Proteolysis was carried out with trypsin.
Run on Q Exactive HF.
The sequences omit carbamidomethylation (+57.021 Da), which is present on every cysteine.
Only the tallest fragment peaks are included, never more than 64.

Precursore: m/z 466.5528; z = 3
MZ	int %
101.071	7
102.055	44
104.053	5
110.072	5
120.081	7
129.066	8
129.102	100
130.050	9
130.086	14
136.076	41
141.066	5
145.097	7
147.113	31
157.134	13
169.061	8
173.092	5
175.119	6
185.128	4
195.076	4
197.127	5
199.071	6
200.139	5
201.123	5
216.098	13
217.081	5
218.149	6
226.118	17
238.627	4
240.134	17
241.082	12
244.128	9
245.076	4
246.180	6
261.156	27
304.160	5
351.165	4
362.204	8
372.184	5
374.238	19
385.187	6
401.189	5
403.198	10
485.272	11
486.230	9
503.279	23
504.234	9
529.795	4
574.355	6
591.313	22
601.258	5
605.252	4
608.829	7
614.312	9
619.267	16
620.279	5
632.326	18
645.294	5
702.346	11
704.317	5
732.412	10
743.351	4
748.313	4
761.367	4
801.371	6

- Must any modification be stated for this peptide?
  Nope.

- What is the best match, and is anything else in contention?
  EKYTDEEELNK - confident, 99%

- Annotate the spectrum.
  y1 = 147.113, y2 = 261.156, y3 = 374.238, y4 = 503.279, y5 = 632.326, y6 = 761.367, y1-H2O = 129.102, y1-NH3 = 130.086, y2-NH3 = 244.128, y4-H2O = 485.272, y5-H2O = 614.312, y6-H2O = 743.351, y6-H2O(2+) = 372.184, b2-H2O = 240.134, b3-H2O = 403.198, b5-H2O = 619.267, b6-H2O = 748.313, a1 = 102.055, internal TD-H2O = 199.071, internal TD = 217.081, internal DE = 245.076, immonium Y = 136.076

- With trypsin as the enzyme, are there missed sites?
  The enzyme failed to cut after K2, giving a count of 1.

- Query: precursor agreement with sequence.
  Theory gives m/z 466.5525; the error is then +0.5 ppm.